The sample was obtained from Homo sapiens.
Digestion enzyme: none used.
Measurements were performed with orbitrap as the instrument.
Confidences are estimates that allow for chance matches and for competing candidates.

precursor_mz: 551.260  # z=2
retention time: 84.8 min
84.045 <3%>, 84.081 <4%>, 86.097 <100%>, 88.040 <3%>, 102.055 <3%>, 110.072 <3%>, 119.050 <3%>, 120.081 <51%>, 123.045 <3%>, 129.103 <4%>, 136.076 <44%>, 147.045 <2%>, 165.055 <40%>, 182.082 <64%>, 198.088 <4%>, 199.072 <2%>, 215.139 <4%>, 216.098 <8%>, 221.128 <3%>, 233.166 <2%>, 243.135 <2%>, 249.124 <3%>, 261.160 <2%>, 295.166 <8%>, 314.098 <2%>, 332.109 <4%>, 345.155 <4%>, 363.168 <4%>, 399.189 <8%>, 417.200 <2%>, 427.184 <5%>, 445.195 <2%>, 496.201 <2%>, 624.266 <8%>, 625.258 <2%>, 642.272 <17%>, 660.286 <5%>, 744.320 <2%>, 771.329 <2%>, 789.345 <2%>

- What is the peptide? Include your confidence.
  ESDINTFIY - very high, 99%

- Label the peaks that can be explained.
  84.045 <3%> immonium E-18, 84.081 <4%> unknown, 86.097 <100%> immonium L/I, 88.040 <3%> immonium D, 102.055 <3%> a(1), 110.072 <3%> unknown, 119.050 <3%> unknown, 120.081 <51%> immonium F, 123.045 <3%> unknown, 129.103 <4%> unknown, 136.076 <44%> immonium Y, 147.045 <2%> unknown, 165.055 <40%> unknown, 182.082 <64%> y(1), 198.088 <4%> int NT-18, 199.072 <2%> b(2)-18, 215.139 <4%> unknown, 216.098 <8%> int NT, 221.128 <3%> int TF-28, 233.166 <2%> int FI-28, 243.135 <2%> unknown, 249.124 <3%> int TF, 261.160 <2%> int FI, 295.166 <8%> y(2), 314.098 <2%> b(3)-18, 332.109 <4%> b(3), 345.155 <4%> int NTF-18, 363.168 <4%> int NTF, 399.189 <8%> unknown, 417.200 <2%> a(4), 427.184 <5%> b(4)-18, 445.195 <2%> b(4), 496.201 <2%> unknown, 624.266 <8%> unknown, 625.258 <2%> unknown, 642.272 <17%> b(6)-18, 660.286 <5%> b(6), 744.320 <2%> unknown, 771.329 <2%> unknown, 789.345 <2%> b(7)-18

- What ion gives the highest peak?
  m/z 86.097 is labelled immonium L/I, which refers to the immonium ion of leucine or isoleucine.

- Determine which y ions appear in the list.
  y1 and y2.

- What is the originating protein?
  Cullin-5 (CUL5, Q93034), residues 770 to 778.

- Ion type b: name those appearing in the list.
  b3, b4 and b6.